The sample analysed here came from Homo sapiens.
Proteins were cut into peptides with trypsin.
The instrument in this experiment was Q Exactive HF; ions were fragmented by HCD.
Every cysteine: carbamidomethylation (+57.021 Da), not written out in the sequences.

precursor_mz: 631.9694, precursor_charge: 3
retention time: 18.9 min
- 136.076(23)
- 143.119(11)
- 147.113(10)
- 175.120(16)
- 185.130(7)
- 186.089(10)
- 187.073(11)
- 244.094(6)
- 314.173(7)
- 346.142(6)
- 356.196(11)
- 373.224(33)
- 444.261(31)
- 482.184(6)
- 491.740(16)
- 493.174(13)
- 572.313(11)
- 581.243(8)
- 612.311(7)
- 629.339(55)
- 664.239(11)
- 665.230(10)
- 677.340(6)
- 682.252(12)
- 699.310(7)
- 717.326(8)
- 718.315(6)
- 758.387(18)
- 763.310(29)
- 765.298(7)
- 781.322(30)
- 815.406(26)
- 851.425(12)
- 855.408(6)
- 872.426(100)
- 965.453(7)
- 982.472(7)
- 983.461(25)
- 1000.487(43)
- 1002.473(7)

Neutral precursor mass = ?
1892.886 Da, the result of (m/z minus 1.00728) times 3.

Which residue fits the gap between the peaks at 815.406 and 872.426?
The separation is 57.020, consistent with glycine (G) at residue mass 57.021.

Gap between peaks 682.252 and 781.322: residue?
The match is valine (V): gap 99.070, residue mass 99.068.

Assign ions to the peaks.
136.08 (immonium Y); 175.12 (y1); 186.09 (QG internal); 187.07 (GE internal); 244.09 (GGE internal); 346.14 (b3-H2O); 356.20 (y3-NH3); 373.22 (y3); 444.26 (y4); 491.74 (y10-H2O++); 493.17 (b4-H2O); 572.31 (y5); 612.31 (y6-NH3); 629.34 (y6); 664.24 (b6-H2O); 665.23 (b6-NH3); 682.25 (b6); 717.33 (b7-CH4SO); 758.39 (y7); 763.31 (b7-H2O); 781.32 (b7); 815.41 (y8); 855.41 (y9-NH3); 872.43 (y9); 982.47 (y10-H2O); 983.46 (y10-NH3); 1000.49 (y10)

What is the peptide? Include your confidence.
EAYM(ox)GNVLQGGEGQAPTR
Confidence: near certain, 99%

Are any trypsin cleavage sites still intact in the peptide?
Missed cleavages: none.

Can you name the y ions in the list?
y1, y3, y4, y5, y6, y7, y8, y9 and y10.